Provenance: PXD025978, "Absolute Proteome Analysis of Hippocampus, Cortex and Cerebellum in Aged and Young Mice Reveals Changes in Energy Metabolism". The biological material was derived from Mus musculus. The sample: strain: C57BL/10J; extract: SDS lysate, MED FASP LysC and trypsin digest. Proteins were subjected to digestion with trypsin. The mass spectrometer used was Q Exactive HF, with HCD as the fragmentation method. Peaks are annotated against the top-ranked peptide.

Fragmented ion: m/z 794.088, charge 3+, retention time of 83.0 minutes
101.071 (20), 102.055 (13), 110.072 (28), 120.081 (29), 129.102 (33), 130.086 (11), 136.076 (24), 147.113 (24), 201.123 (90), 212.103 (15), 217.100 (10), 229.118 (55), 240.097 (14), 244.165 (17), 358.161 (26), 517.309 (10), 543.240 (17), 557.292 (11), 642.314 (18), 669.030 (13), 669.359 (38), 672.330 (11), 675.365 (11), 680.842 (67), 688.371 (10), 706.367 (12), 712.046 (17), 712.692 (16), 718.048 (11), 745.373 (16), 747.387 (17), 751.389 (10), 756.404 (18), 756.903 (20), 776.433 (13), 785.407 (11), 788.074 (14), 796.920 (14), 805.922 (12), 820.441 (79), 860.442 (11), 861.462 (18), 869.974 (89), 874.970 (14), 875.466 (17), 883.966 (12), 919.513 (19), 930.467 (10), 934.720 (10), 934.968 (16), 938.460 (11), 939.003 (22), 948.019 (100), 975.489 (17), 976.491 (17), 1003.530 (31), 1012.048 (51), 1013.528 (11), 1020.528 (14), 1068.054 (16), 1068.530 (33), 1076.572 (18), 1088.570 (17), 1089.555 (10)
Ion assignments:
imm(Q) 101.071
imm(E) 102.055
imm(H) 110.072
y(1)-H2O 129.102
y(1)-NH3 130.086
y(1) 147.113
a(2) 201.123
LC internal 217.100
b(2) 229.118
b(3) 358.161
y(4) 517.309
b(5) 543.240
b(6) 642.314
y(20)+++ 718.048
y(13)++ 756.404
y(13)++ iso1 756.903
parent-H2O+++ 788.074
y(15)++ 820.441
y(16)-NH3++ 861.462
y(16)++ 869.974
b(17)++ 874.970
b(17)++ iso1 875.466
y(17)++ 919.513
y(18)-H2O++ 939.003
y(18)++ 948.019
y(19)-NH3++ 1003.530
y(19)++ 1012.048
y(20)-NH3++ 1068.054
y(20)++ 1076.572
Sequences that fit:
1. DLEQGVVGAHGLLCRLSDRVDK	0.90
Modifications: none | Chemical formula: C100H170N32O33S | Share of listed intensity explained: 60% | Cleavages seen: 10 of 21 | Protein's organism: Mus musculus | Precursor neutral mass: 2379.242 Da | Residues the ladder does not order: D1-L2, G8-A9, H10-S17, R19-D21